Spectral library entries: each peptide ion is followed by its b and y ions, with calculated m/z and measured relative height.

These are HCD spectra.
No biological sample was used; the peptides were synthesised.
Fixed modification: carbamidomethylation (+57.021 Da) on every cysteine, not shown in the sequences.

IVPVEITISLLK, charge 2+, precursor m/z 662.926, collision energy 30
'147.113' '4' [y1]
'213.160' '10' [b2]
'260.197' '2' [y2]
'460.313' '4' [y4]
'556.850' '100' [y10^2]
'573.397' '3' [y5]
'606.384' '3' [y11^2]
'674.445' '11' [y6]
'787.529' '12' [y7]
'916.571' '45' [y8]
'1015.640' '11' [y9]
'1112.693' '32' [y10]

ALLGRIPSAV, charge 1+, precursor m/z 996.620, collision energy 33
'185.128' '15' [b2]
'276.155' '2' [y3]
'298.213' '16' [b3]
'355.234' '6' [b4]
'373.208' '43' [y4]
'486.292' '10' [y5]
'511.335' '100' [b5]
'624.419' '28' [b6]
'642.393' '3' [y6]
'699.415' '6' [y7]
'721.472' '1' [b7]
'808.504' '6' [b8]
'812.499' '3' [y8]
'879.541' '11' [b9]

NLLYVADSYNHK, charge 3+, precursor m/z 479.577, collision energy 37
'147.113' '35' [y1]
'228.134' '51' [b2]
'281.143' '4' [y4^2]
'284.172' '58' [y2]
'324.659' '15' [y5^2]
'341.218' '35' [b3]
'382.172' '8' [y6^2]
'398.215' '44' [y3]
'417.691' '13' [y7^2]
'467.225' '6' [y8^2]
'504.282' '4' [b4]
'548.757' '2' [y9^2]
'561.278' '24' [y4]
'648.310' '63' [y5]
'763.337' '48' [y6]
'834.374' '100' [y7]
'933.442' '39' [y8]
'1096.506' '8' [y9]

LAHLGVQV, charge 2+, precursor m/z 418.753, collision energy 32
'118.086' '57' [y1]
'185.128' '1' [b2]
'246.145' '6' [y2]
'246.650' '4' [b5^2]
'296.184' '4' [b6^2]
'322.187' '90' [b3]
'360.214' '2' [b7^2]
'435.271' '26' [b4]
'492.293' '100' [b5]
'591.361' '78' [b6]
'719.420' '13' [b7]